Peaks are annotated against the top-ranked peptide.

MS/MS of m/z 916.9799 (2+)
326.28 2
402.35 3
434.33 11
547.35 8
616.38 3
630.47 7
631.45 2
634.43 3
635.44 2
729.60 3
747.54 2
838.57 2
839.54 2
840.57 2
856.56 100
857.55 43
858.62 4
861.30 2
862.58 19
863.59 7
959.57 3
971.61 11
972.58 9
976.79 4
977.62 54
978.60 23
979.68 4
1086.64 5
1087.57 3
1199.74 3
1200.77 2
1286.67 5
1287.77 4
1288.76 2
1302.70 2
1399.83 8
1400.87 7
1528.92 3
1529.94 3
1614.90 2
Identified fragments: 402.35 = y3 +QVR | 630.47 = y5 +VE | 856.56 = y7 +PE | 971.61 = y8 +D | 1086.64 = y9 +D | 1199.74 = y10 +L | 1286.67 = y11 +S | 1399.83 = y12 +L | 434.33 = b1 +(itraq8)-E | 547.35 = b2 +L | 634.43 = b3 +S | 747.54 = b4 +L | 862.58 = b5 +D | 977.62 = b6 +D | 1302.70 = b9 +PEV | 838.57 = y7-H2O | 839.54 = y7-NH3 | 616.38 = b3-H2O | 729.60 = b4-H2O | 959.57 = b6-H2O | 631.45 = y5 iso1 | 857.55 = y7 iso1 | 863.59 = b5 iso1 | 972.58 = y8 iso1 | 978.60 = b6 iso1 | 1087.57 = y9 iso1 | 1200.77 = y10 iso1 | 1287.77 = y11 iso1 | 1400.87 = y12 iso1
Leading candidate: (itraq8)-ELSLDDPEVEQVR
Assignment confidence: confident, 99%
Alternatives: none found
Molecular formula: C71[13C]7H129N20[15N]O29 | Calculated monoisotopic mass: 1831.9470 Da | Matched intensity: 92% | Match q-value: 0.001 | Protein: Alanyl-tRNA editing protein Aarsd1 (Aarsd1, Q5XI97) | Precursor neutral mass: 1831.945 Da

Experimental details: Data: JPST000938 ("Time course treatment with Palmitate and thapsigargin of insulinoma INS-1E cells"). The analysed material came from Rattus rattus. Recorded for this sample: material: INS-1E insulinoma cells; strain: INS-1E. Enzyme: trypsin. Spectra were acquired by CID fragmentation; the instrument was LTQ Orbitrap Velos. Expect fragment mass errors of up to 0.5 m/z.